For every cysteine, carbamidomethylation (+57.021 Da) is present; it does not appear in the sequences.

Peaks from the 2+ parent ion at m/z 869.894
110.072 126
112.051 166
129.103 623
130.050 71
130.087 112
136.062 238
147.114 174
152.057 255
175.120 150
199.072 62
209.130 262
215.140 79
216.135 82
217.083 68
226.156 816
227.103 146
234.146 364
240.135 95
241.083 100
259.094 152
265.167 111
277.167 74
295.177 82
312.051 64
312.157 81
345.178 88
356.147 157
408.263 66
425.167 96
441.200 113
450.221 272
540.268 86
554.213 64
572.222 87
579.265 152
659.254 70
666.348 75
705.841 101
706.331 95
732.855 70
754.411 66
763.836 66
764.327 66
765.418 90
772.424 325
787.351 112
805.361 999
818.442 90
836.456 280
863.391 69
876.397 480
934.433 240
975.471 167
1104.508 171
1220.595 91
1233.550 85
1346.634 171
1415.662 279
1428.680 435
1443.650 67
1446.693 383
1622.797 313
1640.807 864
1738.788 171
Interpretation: KPS[Phospho]LEEVAPEESESK
Confidence: 98%
Could also be: none
PTMs: phosphorylation on S3; Calculated mass: 1737.7710 Da; Matched intensity: 60%; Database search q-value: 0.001; From protein: MOB-like protein phocein (A0A913YBI1); Organism: Exaiptasia diaphana; Observed mass: 1737.773 Da; Order not fixed by the main ion series: K1-P2, P9-E10, S12-E13
Fragment ions:
| m/z | ion |
|---|---|
| 129.103 | y1-H2O |
| 130.087 | y1-NH3 |
| 147.114 | y1 |
| 199.072 | ES-H2O internal |
| 209.130 | b2-NH3 |
| 216.135 | y2-H2O |
| 217.083 | ES internal |
| 226.156 | b2 |
| 227.103 | PE internal |
| 234.146 | y2 |
| 241.083 | EE-H2O internal |
| 259.094 | EE internal |
| 295.177 | b3-H3PO4 |
| 345.178 | y3-H2O |
| 356.147 | PEE internal |
| 408.263 | b4-H3PO4 |
| 450.221 | y4 |
| 572.222 | PEESE internal |
| 579.265 | y5 |
| 659.254 | PEESES internal |
| 666.348 | b6-H3PO4 |
| 764.327 | b6 |
| 765.418 | b7-H3PO4 |
| 787.351 | y7-H2O |
| 805.361 | y7 |
| 836.456 | b8-H3PO4 |
| 863.391 | b7 |
| 876.397 | y8 |
| 934.433 | b8 |
| 975.471 | y9 |
| 1104.508 | y10 |
| 1233.550 | y11 |
| 1346.634 | y12 |
| 1415.662 | y13-H3PO4 |
| 1738.788 | parent |

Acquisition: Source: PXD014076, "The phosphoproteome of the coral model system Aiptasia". Sampled organism(s): Exaiptasia diaphana. Conditions of this sample: material: whole anemones; extract: TiO2 phosphopeptide enrichment after high pH fractionation. Proteins were proteolysed with trypsin. The software merged each recognised isotope cluster into one peak at charge 1.